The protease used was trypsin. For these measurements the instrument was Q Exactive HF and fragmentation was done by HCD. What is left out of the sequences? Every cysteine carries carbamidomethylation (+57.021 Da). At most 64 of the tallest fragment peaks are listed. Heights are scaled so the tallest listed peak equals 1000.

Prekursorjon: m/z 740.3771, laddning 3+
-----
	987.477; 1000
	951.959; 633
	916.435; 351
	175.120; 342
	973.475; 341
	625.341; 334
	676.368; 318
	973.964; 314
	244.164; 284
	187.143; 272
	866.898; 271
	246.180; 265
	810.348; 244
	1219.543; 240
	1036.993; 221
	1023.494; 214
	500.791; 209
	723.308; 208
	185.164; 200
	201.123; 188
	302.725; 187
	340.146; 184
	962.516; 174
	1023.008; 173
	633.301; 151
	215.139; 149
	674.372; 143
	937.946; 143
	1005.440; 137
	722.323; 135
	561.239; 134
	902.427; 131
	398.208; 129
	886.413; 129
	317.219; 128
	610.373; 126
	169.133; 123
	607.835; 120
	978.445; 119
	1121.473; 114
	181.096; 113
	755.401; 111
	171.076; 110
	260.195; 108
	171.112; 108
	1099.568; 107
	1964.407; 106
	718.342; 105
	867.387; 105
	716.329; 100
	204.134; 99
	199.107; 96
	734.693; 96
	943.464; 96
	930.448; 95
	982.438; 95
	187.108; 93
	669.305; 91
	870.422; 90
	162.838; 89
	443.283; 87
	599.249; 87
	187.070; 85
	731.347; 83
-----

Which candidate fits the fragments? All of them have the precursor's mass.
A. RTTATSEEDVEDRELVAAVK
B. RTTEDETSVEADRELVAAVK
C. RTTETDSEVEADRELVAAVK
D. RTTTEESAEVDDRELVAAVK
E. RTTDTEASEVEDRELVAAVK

Answer: D, RTTTEESAEVDDRELVAAVK.

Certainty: 0.99
Fragment annotation: 246.18: y2 +VK | 317.22: y3 +A | 244.16: y5++ +VA | 443.28: y8++ +REL | 500.79: y9++ +D | 607.84: y11++ +VD | 718.34: b6 | 1005.44: b9 +SAE | 1219.54: b11 +VD | 810.35: b14++ +DRE | 866.90: b15++ +L | 916.44: b16++ +V | 951.96: b17++ +A | 987.48: b18++ +A | 1036.99: b19++ +V | 1023.01: y19-H2O++ | 1023.49: y19-NH3++ | 734.69: precursor-NH3+++ | 171.11: internal VA